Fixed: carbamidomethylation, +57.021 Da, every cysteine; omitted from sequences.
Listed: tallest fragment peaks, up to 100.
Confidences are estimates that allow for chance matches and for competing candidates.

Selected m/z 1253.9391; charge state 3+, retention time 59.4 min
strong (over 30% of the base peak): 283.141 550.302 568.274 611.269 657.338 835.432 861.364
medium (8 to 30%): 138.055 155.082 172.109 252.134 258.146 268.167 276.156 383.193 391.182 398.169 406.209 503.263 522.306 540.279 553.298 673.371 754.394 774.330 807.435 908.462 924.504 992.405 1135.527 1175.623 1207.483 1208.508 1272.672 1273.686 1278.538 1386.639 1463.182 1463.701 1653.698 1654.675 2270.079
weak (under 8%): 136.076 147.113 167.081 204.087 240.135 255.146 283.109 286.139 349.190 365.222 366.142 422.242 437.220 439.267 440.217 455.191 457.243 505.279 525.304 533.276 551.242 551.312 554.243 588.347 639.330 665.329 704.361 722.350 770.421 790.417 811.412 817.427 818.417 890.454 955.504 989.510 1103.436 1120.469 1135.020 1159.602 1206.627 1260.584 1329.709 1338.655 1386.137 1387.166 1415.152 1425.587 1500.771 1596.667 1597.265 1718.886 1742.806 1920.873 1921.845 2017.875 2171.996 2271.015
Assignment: DGIPGQPGLPGPPGPPGPPGPPGLGGNFASQMSYGYDEK [0.99]
Modifications: none
Precursor mass error: +7.4 ppm
Share of listed intensity explained: 61%
Bond coverage: 27 of 38
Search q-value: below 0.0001
Precursor neutral mass: 3758.795 Da
Fragment annotation: 136.076 (Imm-Y), 147.113 (y1), 252.134 (internal PGP), 258.146 (a3), 268.167 (internal GIP), 276.156 (y2), 283.141 (internal PGQ), 286.139 (b3), 349.190 (internal PGPP), 365.222 (internal PGLP), 383.193 (b4), 391.182 (y3), 406.209 (internal PGPPG), 422.242 (internal PGLPG), 440.217 (b5), 503.263 (internal PGPPGP), 540.279 (a6), 550.302 (internal PGQPGL), 551.242 (b6-NH3), 554.243 (y4), 568.274 (b6), 611.269 (y5), 665.329 (b7), 722.350 (b8), 774.330 (y6), 807.435 (a9), 817.427 (b9-H2O), 818.417 (b9-NH3), 835.432 (b9), 861.364 (y7), 989.510 (b11), 992.405 (y8), 1103.436 (y9-NH3), 1120.469 (y9), 1135.020 (y22 2+), 1135.527 (y22 2+ isotope), 1207.483 (y10), 1260.584 (y25 2+), 1278.538 (y11), 1386.137 (y28 2+), 1386.639 (y28 2+ isotope), 1425.587 (y12), 1463.182 (y30 2+), 1596.667 (y14), 1653.698 (y15), 1920.873 (y18), 2017.875 (y19), 2171.996 (y21)

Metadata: Sample source (organism): Mus musculus. Enzyme: trypsin. Instrument and fragmentation method: Q Exactive, HCD.